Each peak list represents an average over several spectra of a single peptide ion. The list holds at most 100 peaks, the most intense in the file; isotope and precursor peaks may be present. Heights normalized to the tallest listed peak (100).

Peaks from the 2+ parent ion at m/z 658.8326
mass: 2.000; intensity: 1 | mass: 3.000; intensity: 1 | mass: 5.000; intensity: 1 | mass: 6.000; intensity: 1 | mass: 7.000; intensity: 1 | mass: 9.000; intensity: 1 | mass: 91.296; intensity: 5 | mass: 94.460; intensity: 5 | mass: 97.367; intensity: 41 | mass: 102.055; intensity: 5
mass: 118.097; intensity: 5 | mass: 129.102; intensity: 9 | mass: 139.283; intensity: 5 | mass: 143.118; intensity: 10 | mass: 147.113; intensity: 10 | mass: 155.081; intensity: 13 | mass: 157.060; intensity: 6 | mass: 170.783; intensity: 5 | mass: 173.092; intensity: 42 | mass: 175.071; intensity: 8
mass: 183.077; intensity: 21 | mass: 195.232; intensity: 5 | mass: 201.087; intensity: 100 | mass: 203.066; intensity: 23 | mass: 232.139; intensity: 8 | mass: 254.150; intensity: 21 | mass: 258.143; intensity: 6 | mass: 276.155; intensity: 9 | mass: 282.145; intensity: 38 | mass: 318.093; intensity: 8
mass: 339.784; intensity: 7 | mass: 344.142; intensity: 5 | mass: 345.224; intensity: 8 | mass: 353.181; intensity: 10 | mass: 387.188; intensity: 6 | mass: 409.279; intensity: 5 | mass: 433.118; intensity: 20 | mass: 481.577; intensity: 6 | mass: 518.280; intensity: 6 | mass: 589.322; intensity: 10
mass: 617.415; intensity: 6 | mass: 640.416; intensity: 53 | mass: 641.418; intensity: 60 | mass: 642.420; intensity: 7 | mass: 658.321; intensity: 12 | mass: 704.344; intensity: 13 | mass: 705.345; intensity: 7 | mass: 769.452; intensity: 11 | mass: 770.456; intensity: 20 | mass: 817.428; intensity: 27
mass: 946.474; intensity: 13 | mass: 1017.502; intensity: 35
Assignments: 102.06 (a1), 129.10 (y1-H2O), 147.11 (y1), 173.09 (a2), 183.08 (b2-H2O), 201.09 (b2), 258.14 (y2-H2O), 276.16 (y2), 282.15 (b3-H2O), 353.18 (b4-H2O), 387.19 (y3-H2O), 518.28 (y4), 589.32 (y5), 704.34 (y6), 705.35 (y6 iso1), 817.43 (y7), 946.47 (y8), 1017.50 (y9)
Peptide call: EAVAELDALEEK
Posterior probability: 0.99
Formula: C56H93N13O23 | Explained intensity: 49% | Bond coverage: 9 of 11 | Source protein: Peptide chain release factor RF2 (prfB, P07012)

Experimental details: Organism: Escherichia coli. These are HCD spectra.